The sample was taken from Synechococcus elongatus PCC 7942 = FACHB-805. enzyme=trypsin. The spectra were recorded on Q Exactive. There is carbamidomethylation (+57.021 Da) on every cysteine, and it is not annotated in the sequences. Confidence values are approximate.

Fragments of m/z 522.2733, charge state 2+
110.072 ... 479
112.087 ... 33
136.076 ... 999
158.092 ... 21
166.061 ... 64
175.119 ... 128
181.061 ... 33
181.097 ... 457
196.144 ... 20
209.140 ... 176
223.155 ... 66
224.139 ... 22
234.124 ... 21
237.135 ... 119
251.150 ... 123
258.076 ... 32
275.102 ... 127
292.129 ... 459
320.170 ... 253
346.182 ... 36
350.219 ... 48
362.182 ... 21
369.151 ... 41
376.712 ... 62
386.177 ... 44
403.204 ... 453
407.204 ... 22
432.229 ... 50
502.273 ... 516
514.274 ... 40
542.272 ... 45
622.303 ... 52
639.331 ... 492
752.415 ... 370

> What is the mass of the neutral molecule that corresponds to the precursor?
Neutral mass = 2 × (m/z − 1.00728) = 1042.532 Da.

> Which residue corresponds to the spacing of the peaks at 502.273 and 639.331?
The gap comes to 137.058. The residue that fits is histidine (H), residue mass 137.059.

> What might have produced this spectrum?
YQIHVGGNR
Assignment confidence: very strong

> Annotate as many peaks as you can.
mz,ion
110.072,Imm-H
112.087,Imm-R-NH3
136.076,Imm-Y
158.092,y1-NH3
175.119,y1
209.140,HV-CO internal
223.155,IH-CO internal
237.135,HV internal
251.150,IH internal
275.102,b2-NH3
292.129,b2
320.170,y6(2+)
346.182,y3
350.219,IHV internal
376.712,y7(2+)
386.177,y4-NH3
403.204,y4
432.229,y8-NH3(2+)
502.273,y5
514.274,a4
542.272,b4
622.303,y6-NH3
639.331,y6
752.415,y7

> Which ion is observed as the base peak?
What appears at m/z 136.076 is Imm-Y, namely the immonium ion of tyrosine.

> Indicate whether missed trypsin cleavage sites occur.
Missed cleavages: none.